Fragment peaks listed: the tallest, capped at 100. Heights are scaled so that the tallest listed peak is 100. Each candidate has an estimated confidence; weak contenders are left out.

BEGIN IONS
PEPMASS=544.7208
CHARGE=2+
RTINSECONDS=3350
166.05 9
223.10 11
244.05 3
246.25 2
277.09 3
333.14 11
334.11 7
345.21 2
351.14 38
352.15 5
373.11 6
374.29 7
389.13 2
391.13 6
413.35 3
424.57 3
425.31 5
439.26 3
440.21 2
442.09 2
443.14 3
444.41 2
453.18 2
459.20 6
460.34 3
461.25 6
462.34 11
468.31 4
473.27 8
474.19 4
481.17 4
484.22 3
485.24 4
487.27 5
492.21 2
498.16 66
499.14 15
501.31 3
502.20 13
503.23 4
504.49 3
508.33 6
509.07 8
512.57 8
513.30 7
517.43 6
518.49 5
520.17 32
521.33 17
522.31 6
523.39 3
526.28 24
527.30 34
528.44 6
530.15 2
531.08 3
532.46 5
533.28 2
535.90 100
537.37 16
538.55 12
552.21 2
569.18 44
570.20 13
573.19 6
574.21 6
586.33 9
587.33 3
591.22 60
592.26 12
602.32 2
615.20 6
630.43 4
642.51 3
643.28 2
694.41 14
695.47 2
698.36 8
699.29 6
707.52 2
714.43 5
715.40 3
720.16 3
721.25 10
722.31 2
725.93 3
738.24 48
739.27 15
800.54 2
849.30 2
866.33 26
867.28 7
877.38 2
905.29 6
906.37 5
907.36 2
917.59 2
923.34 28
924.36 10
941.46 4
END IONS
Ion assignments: {"y1 +F": 166.05, "y2 +G": 223.10, "y3 +Q": 351.14, "y4 +M[+15.9949]": 498.16, "y5 +A": 569.18, "b2 +EN": 244.05, "b3 +F": 391.13, "b4 +E": 520.17, "b5 +A": 591.22, "b6 +M[+15.9949]": 738.24, "b7 +Q": 866.33, "b8 +G": 923.34, "y3-H2O": 333.14, "y4-NH3": 481.17, "y5-NH3": 552.21, "y8-H2O": 941.46, "b3-H2O": 373.11, "b4-H2O": 502.20, "b5-H2O": 573.19, "b5-NH3": 574.21, "b6-NH3": 721.25, "b7-NH3": 849.30, "b8-H2O": 905.29, "parent-H2O²⁺": 535.90, "y3 13C": 352.15, "y4 13C": 499.14, "y5 13C": 570.20, "b5 13C": 592.26, "b6-NH3 13C": 722.31, "b6 13C": 739.27, "b7 13C": 867.28, "b8 13C": 924.36}
Proposed sequence: ENFEAM[+15.9949]QGF
P(correct): 99%
PTMs: oxidation on M6; Molecular formula: C47H65N11O17S; Calculated mass: 1087.4281 Da; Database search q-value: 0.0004; Source protein: Lactaldehyde dehydrogenase (aldA, P25553); Location: 440-448; Neutral mass: 1087.427 Da; Termini: one end was not made by the enzyme; Residues the ladder does not order: E1-N2

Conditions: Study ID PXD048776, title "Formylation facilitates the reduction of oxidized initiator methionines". Origin (species): Escherichia coli. The study asks how formylation or acetylation of initiator methionines affects their oxidation and their enzymatic reduction by methionine sulfoxide reductases. These two runs appear to be in vitro assays of a formylated MobB N-terminal substrate reduced by MsrA or by MsrB. Recorded for this sample: method: C18 nanoLC, Orbitrap Fusion Lumos, positive mode, DDA CID. The enzyme used for digestion was trypsin. Fragmentation method: CID. The fragment scans are low resolution (about ±0.5 m/z).